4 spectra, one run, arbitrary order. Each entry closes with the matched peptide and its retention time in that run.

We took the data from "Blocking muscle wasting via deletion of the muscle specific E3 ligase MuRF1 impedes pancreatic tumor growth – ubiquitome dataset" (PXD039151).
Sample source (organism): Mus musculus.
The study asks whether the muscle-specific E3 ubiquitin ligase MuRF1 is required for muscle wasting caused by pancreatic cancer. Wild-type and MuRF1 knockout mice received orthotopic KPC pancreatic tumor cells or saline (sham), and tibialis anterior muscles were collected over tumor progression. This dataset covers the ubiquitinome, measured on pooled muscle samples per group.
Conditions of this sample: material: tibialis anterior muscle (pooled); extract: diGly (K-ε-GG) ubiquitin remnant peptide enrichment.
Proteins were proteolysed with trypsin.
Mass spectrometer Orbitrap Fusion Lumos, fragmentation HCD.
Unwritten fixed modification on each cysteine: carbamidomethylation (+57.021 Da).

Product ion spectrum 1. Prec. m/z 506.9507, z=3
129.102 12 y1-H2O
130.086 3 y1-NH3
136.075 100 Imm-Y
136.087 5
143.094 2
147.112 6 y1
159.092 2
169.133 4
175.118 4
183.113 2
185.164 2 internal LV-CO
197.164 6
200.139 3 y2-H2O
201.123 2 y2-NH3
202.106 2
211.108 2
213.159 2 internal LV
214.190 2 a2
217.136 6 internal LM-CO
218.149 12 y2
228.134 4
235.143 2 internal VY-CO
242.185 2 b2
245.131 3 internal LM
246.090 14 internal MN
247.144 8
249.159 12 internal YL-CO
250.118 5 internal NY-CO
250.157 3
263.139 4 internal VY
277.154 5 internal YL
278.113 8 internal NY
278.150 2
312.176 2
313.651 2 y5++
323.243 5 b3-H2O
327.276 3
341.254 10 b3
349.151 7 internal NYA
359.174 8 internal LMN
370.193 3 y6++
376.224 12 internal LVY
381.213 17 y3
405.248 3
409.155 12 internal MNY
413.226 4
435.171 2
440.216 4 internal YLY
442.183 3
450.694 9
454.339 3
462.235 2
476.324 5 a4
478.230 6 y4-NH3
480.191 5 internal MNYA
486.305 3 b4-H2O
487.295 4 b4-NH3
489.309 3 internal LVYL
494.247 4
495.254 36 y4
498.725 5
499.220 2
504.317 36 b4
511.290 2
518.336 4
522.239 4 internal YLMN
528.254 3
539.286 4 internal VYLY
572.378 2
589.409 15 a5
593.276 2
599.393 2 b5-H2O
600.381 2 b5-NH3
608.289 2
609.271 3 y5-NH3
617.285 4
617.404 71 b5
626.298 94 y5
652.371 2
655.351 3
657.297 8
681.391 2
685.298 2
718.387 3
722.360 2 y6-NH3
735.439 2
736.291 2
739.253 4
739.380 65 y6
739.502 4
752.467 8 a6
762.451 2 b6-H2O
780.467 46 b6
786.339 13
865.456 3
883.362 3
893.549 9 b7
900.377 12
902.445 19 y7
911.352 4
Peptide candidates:
1. KLVYLYLMNYAK, firm, 99%
RT: 65.4 min

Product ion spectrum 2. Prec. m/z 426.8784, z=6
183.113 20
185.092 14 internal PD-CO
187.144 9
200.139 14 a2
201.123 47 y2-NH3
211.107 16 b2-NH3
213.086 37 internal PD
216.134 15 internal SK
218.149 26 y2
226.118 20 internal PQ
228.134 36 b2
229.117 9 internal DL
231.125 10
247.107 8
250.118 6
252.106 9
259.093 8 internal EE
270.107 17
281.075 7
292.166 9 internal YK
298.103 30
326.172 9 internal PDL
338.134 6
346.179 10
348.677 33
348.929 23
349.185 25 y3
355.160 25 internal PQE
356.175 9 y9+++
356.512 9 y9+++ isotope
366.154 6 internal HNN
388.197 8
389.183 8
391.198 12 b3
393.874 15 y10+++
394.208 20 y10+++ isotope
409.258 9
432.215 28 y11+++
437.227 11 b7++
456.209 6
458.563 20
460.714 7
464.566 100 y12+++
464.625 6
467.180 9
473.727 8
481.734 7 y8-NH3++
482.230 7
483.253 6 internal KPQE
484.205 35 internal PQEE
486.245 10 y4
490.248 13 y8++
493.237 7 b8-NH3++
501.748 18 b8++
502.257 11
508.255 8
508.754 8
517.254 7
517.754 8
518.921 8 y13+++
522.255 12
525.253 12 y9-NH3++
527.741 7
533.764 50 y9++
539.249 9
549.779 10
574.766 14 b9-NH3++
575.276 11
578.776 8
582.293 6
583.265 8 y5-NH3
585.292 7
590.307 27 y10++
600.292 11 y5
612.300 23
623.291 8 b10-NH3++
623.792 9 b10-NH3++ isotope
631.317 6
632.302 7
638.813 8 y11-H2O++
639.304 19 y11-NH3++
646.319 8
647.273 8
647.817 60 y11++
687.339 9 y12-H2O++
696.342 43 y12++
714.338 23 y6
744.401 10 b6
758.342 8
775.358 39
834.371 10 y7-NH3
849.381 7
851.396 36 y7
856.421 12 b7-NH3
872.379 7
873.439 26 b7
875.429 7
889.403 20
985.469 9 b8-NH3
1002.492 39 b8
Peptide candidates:
1. LNYKPQEEYPDLSKHNNHMAK, firm, 99%
RT: 35.9 min

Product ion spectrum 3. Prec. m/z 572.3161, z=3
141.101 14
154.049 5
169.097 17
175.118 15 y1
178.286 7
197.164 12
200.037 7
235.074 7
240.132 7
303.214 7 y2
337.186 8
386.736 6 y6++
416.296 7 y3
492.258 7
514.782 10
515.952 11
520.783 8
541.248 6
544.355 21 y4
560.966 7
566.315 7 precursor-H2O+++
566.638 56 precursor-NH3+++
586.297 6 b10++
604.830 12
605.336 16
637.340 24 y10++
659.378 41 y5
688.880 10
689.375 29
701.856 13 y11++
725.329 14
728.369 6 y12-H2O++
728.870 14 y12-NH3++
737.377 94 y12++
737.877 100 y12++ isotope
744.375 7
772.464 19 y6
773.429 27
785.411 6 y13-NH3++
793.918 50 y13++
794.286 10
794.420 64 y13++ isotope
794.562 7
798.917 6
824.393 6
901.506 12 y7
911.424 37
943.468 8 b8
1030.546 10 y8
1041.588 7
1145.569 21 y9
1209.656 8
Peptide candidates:
1. KIAEKDEEIDQLKR, firm, 99%
RT: 30.5 min

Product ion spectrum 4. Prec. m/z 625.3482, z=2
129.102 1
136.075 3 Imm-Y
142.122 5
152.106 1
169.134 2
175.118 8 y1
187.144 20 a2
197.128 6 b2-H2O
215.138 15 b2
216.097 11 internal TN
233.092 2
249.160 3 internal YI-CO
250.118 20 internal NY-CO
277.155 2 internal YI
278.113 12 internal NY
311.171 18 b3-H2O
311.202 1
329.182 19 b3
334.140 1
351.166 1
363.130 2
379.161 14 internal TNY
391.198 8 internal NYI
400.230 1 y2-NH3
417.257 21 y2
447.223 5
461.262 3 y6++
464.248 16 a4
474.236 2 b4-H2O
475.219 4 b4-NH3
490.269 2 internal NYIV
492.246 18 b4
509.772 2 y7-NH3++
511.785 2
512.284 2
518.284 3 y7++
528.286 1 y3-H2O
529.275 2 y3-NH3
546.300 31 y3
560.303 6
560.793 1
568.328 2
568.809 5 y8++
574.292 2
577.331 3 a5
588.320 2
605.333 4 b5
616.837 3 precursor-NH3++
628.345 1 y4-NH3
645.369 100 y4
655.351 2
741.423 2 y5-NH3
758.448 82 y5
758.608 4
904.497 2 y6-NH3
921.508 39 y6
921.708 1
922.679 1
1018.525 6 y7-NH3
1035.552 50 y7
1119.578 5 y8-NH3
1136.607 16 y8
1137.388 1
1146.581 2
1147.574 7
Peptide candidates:
1. ITNYIVEK[+114.0429]R, firm, 99%
RT: 36.1 min